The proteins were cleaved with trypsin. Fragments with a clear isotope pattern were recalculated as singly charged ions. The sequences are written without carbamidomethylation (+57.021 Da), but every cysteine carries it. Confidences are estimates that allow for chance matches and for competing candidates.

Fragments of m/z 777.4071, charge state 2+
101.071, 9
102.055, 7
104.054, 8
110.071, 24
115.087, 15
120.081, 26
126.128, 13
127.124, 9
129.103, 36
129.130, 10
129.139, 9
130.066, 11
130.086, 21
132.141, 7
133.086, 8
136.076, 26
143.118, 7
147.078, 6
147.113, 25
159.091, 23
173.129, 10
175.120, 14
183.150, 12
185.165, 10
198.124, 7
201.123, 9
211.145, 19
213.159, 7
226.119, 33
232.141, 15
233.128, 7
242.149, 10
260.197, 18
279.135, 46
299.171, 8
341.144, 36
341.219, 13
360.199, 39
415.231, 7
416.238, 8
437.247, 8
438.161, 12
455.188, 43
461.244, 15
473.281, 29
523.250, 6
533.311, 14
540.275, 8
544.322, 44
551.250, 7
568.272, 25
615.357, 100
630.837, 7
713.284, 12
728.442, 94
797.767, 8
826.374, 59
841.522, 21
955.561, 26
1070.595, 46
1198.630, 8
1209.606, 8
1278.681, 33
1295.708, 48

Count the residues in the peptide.
Residue count: 14.

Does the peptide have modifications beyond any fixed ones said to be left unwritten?
Yes. Modification entry: cyclisation to pyroglutamate on the N-terminus.

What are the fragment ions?
175.120 (y1); 232.141 (y2); 360.199 (y3); 473.281 (y4); 544.322 (y5); 615.357 (y6); 728.442 (y7); 841.522 (y8); 955.561 (y9); 1070.595 (y10); 1295.708 (y12); 713.284 (b6); 826.374 (b7); 1278.681 (y12-NH3); 198.124 (internal-PQ-CO); 226.119 (internal-PQ); 242.149 (internal-IQ); 299.171 (internal-IQG); 341.144 (internal-PQD); 341.219 (internal-NLL); 455.188 (internal-PQDN); 568.272 (internal-PQDNL); 101.071 (Imm-Q); 120.081 (Imm-F)

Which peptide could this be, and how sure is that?
(pyro)-QFPQDNLLAAIQGR (prob. 99%)

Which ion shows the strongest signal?
The signal at m/z 615.357 corresponds to y6, namely the last 6 residues (AAIQGR), charge 1+.